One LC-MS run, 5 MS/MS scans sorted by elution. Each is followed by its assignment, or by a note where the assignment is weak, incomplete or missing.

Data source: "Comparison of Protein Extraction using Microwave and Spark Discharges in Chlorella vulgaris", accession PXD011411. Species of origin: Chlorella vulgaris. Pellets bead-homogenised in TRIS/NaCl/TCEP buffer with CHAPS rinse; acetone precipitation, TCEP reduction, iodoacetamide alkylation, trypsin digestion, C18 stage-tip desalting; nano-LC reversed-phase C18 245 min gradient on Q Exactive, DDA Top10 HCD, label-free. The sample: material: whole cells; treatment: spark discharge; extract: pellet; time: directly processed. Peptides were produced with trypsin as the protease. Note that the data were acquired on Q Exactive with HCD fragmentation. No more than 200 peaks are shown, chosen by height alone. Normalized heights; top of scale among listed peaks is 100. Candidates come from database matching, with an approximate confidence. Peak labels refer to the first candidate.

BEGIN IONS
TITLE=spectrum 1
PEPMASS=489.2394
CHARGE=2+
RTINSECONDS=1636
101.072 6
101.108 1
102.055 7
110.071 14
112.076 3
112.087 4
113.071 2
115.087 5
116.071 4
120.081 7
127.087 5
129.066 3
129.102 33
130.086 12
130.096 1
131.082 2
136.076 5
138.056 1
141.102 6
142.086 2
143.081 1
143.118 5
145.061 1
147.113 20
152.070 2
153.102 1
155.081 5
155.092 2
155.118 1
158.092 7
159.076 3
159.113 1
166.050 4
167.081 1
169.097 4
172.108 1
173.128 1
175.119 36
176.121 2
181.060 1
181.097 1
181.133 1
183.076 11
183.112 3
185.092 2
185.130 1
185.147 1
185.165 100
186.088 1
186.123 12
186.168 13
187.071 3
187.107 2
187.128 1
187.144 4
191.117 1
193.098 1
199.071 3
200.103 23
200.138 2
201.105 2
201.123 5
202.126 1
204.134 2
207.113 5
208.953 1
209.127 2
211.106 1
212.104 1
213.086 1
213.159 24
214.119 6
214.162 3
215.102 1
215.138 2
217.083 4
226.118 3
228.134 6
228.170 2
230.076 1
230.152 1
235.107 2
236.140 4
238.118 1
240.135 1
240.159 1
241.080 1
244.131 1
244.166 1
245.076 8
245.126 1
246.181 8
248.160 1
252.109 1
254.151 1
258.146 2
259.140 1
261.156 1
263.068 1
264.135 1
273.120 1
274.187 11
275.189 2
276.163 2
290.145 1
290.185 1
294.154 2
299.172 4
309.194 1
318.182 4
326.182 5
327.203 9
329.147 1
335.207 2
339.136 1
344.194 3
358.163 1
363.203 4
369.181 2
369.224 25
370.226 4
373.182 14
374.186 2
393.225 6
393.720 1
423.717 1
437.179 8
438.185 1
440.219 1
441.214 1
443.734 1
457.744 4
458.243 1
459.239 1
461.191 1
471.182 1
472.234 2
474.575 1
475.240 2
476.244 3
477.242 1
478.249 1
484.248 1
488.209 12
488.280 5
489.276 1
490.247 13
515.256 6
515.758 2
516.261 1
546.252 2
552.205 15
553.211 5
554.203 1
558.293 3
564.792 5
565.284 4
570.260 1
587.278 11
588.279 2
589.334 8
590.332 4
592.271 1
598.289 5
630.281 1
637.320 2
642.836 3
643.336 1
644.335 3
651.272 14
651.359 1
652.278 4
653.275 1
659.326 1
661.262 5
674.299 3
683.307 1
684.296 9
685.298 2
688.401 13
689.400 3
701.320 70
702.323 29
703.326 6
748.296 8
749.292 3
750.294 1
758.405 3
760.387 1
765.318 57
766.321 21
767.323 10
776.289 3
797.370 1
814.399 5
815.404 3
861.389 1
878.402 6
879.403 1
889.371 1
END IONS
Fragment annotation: 185.165 a2; 701.320 y6-CH4SO; 765.318 y6; 175.119 y1; 702.323 y6-CH4SO iso1; 213.159 b2; 766.321 y6 iso1; 552.205 y4; 373.182 y3-CH4SO; 651.272 y5; 186.168 a2 iso1; 488.209 y4-CH4SO; 587.278 y5-CH4SO; 767.323 y6 iso2; 327.203 b3; 437.179 y3; 748.296 y6-NH3; 158.092 y1-NH3; 703.326 y6-CH4SO iso2; 878.402 y7; 814.399 y7-CH4SO; 553.211 y4 iso1; 112.087 Imm-R-NH3; 652.278 y5 iso1; 815.404 y7-CH4SO iso1; 214.162 b2 iso1; 588.279 y5-CH4SO iso1; 176.121 y1 iso1; 374.186 y3-CH4SO iso1; 290.145 y2; 329.147 internal-NVD; 879.403 y7 iso1; 438.185 y3 iso1; 309.194 b3-H2O; 653.275 y5 iso2; 273.120 y2-NH3
Ranked matches:
* VINVDM[Oxidation]DR [99%]
Modified residues: oxidation on M6
Residues whose order the peaks leave open: none

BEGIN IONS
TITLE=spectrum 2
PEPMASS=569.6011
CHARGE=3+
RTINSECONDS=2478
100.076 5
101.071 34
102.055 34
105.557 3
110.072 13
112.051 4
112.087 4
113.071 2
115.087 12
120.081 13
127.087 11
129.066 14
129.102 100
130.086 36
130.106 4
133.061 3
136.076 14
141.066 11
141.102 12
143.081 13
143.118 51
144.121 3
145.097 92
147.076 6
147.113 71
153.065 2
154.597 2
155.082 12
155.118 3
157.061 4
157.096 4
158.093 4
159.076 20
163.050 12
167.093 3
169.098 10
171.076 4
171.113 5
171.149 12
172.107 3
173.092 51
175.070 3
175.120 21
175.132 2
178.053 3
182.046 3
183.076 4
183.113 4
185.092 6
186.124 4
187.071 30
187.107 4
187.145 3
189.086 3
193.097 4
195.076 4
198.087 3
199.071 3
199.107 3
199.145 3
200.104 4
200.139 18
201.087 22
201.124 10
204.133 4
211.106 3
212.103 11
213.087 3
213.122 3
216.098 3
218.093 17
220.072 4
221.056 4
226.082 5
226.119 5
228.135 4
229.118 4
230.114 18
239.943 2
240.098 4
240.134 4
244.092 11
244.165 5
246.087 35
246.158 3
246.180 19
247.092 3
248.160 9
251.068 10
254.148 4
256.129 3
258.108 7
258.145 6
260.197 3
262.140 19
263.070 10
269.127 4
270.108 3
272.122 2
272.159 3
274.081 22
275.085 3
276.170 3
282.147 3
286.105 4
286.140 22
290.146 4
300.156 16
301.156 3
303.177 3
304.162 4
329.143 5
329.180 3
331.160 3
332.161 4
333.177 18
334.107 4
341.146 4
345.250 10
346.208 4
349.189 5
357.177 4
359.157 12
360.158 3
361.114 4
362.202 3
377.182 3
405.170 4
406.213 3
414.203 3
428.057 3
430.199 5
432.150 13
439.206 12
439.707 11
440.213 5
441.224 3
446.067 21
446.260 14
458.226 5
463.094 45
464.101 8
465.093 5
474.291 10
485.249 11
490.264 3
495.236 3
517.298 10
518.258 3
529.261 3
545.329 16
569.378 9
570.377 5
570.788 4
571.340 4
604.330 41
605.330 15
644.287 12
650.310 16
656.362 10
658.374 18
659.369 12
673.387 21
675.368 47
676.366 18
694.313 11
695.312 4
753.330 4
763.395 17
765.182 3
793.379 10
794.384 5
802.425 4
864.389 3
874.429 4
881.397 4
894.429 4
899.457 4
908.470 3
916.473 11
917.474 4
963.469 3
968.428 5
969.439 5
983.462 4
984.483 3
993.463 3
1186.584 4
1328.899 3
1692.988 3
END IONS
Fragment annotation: 129.102 y1-H2O; 145.097 a2; 147.113 y1; 173.092 b2; 130.086 y1-NH3; 101.071 Imm-Q; 102.055 Imm-E; 286.140 internal-GEV; 673.387 y6; 246.180 y2; 230.114 b3; 300.156 internal-EVA; 545.329 y5; 155.082 b2-H2O; 644.287 b7; 359.157 b4; 212.103 b3-H2O; 916.473 y8; 656.362 y6-NH3; 345.250 y3; 474.291 y4; 258.108 internal-AGE; 458.226 b5; 329.143 internal-EQA; 130.106 y1-H2O iso1; 341.146 b4-H2O; 917.474 y8 iso1; 334.107 internal-ADM[Oxidation]; 802.425 y7; 357.177 internal-AGEV; 240.098 internal-AGE-H2O; 529.261 b6; 360.158 b4 iso1; 331.160 a4; 282.147 internal-EVA-H2O
Ranked matches:
* TAGEVADM[Oxidation]NEQAEVVK [99%]
Modified residues: oxidation on M8
Residues whose order the peaks leave open: T1-A2

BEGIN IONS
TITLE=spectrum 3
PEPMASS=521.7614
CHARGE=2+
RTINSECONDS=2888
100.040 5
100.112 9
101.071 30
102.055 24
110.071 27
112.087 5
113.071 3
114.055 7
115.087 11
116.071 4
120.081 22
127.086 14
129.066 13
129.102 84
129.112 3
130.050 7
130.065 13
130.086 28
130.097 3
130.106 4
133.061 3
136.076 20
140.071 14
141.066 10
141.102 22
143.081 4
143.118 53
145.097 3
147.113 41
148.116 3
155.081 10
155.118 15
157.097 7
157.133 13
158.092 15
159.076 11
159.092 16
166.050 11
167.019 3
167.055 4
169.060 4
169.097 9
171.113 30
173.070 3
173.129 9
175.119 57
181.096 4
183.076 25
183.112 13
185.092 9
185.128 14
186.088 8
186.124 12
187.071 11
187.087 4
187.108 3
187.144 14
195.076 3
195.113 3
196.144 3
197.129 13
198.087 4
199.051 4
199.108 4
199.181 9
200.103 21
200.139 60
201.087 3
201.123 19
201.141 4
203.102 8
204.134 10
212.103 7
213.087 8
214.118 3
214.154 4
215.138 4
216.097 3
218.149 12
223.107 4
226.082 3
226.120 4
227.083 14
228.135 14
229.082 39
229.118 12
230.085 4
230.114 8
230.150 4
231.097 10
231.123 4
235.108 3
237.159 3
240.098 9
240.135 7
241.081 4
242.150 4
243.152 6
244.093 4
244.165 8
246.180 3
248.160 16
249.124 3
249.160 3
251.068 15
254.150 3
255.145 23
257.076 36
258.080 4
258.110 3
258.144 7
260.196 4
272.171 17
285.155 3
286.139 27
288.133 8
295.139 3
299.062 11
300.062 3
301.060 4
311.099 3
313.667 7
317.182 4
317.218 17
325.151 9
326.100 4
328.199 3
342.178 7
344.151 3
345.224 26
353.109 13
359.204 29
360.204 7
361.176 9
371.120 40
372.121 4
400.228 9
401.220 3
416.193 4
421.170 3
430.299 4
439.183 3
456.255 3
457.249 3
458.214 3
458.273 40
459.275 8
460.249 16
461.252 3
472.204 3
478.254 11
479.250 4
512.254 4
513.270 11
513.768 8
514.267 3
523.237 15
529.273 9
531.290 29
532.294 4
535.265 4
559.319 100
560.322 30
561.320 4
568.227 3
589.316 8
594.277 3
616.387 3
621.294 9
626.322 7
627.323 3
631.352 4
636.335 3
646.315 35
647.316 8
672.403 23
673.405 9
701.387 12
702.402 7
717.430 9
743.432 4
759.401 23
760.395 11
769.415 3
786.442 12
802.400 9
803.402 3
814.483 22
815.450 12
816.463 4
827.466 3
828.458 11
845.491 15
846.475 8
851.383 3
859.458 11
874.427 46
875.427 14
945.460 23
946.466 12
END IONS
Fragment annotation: nothing assigned
Ranked matches: unknown

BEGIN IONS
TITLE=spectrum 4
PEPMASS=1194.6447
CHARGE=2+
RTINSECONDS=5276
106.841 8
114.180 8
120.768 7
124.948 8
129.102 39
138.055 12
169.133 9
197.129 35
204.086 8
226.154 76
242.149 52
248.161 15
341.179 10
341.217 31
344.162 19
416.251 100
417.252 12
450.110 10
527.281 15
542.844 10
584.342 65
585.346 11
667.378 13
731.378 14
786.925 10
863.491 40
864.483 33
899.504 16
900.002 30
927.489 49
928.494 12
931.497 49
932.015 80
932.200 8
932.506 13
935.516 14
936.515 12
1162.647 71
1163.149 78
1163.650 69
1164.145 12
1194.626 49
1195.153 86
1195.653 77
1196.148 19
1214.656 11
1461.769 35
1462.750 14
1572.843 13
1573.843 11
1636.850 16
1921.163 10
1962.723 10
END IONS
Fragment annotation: 416.251 y4; 1163.149 parent-CH4SO²⁺ iso1; 226.154 internal-PK; 1162.647 parent-CH4SO²⁺; 1163.650 parent-CH4SO²⁺ iso2; 584.342 y6; 242.149 b3; 931.497 y18²⁺; 927.489 y9; 863.491 y9-CH4SO; 129.102 y1-H2O; 197.129 internal-PV; 1461.769 b15; 341.217 b4; 900.002 y18-CH4SO²⁺ iso1; 344.162 internal-PVM[Oxidation]; 1636.850 y16; 899.504 y18-CH4SO²⁺; 248.161 y2; 527.281 b6; 731.378 y7; 667.378 y7-CH4SO; 1164.145 parent-CH4SO²⁺ iso3; 417.252 y4 iso1; 928.494 y9 iso1; 585.346 y6 iso1; 341.179 internal-DPK; 169.133 internal-PV-CO
Ranked matches:
* AAVVADPKPVLEEAAPVM[Oxidation]PAPATK [90%]
Modified residues: oxidation on M18
Residues whose order the peaks leave open: A1-V3, A5-D6, P7-K8, P9-A15, P16-V17, P19-A20, P21-A22, T23-K24

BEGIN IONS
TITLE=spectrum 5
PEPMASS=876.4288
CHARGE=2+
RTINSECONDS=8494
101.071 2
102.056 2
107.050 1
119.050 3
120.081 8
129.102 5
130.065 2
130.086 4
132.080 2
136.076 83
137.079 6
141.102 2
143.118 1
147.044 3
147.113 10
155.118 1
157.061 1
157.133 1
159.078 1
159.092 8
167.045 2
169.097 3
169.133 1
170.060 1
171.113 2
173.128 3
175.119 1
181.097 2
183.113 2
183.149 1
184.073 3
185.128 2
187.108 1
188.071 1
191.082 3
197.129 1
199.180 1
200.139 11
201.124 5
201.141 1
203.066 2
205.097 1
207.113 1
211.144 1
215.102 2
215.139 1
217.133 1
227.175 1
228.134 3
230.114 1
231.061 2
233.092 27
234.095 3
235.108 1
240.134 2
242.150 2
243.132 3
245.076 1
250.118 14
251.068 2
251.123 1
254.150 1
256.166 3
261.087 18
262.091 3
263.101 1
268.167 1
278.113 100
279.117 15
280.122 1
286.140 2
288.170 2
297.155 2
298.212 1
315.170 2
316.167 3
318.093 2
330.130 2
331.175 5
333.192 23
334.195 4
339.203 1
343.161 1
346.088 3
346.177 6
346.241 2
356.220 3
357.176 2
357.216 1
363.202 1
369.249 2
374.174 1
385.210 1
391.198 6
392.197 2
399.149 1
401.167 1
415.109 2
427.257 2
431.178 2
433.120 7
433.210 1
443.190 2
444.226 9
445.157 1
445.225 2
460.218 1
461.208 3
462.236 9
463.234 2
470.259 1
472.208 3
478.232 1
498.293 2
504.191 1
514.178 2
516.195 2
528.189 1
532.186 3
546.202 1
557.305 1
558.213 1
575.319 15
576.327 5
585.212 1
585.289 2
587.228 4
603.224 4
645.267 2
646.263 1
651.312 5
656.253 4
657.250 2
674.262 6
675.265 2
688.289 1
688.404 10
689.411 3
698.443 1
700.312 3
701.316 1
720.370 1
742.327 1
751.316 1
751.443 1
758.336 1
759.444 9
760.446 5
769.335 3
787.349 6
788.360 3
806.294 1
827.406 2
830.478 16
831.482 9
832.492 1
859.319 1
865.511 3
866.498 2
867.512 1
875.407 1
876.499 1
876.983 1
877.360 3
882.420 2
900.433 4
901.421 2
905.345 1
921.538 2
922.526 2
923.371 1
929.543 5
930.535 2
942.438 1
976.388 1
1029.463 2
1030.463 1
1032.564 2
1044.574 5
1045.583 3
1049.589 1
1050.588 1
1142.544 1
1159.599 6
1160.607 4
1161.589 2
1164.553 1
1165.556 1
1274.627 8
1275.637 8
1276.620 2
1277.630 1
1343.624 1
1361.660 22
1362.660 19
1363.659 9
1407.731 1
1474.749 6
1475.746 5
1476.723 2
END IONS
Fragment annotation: 278.113 b2; 136.076 Imm-Y; 333.192 y2; 1361.660 y12; 1362.660 y12 iso1; 261.087 b2-NH3; 830.478 y7; 279.117 b2 iso1; 575.319 y4; 250.118 a2; 200.139 internal-NI-CO; 688.404 y5; 147.113 y1; 759.444 y6; 462.236 y3; 1363.659 y12 iso2; 444.226 y3-H2O; 831.482 y7 iso1; 1274.627 y11; 1275.637 y11 iso1; 159.092 Imm-W; 433.120 internal-SDDD; 137.079 Imm-Y iso1; 1474.749 y13; 1159.599 y10; 391.198 b3; 201.124 internal-IS; 129.102 y1-H2O; 929.543 y8; 1044.574 y9; 576.327 y4 iso1; 1475.746 y13 iso1; 760.446 y6 iso1; 130.086 y1-NH3; 334.195 y2 iso1; 1160.607 y10 iso1; 228.134 internal-NI; 256.166 internal-AAL; 173.128 internal-IS-CO; 316.167 y2-NH3; 346.088 internal-DDD; 689.411 y5 iso1; 461.208 b4-NH3; 1045.583 y9 iso1; 243.132 internal-LE; 262.091 b2-NH3 iso1; 356.220 internal-LLE; 183.113 internal-IS-H2O; 242.150 internal-VAA; 330.130 internal-DDV; 318.093 internal-SDD; 203.066 internal-SD; 357.176 internal-DVAA; 445.225 y3-H2O iso1; 392.197 b3 iso1; 102.056 Imm-E; 185.128 internal-AL; 286.140 internal-DVA; 231.061 internal-DD; 431.178 internal-ISDD; 215.102 internal-DV; 369.249 internal-AALL; 171.113 internal-VA; 427.257 internal-ALLE; 401.167 internal-DDVA; 298.212 internal-ALL; 199.180 internal-LL-CO; 187.108 internal-DV-CO; 832.492 y7 iso2; 374.174 b3-NH3; 251.123 a2 iso1; 460.218 b4-H2O; 227.175 internal-LL; 478.232 b4; 157.133 internal-AL-CO; 201.141 internal-NI-CO iso1; 976.388 b9-NH3; 363.202 a3; 280.122 b2 iso2; 445.157 internal-DDDV; 215.139 internal-LE-CO; 557.305 y4-H2O; 143.118 internal-VA-CO; 905.345 b8-NH3
Ranked matches:
* YNISDDDVAALLEWK [99%]
Modified residues: none
Residues whose order the peaks leave open: Y1-N2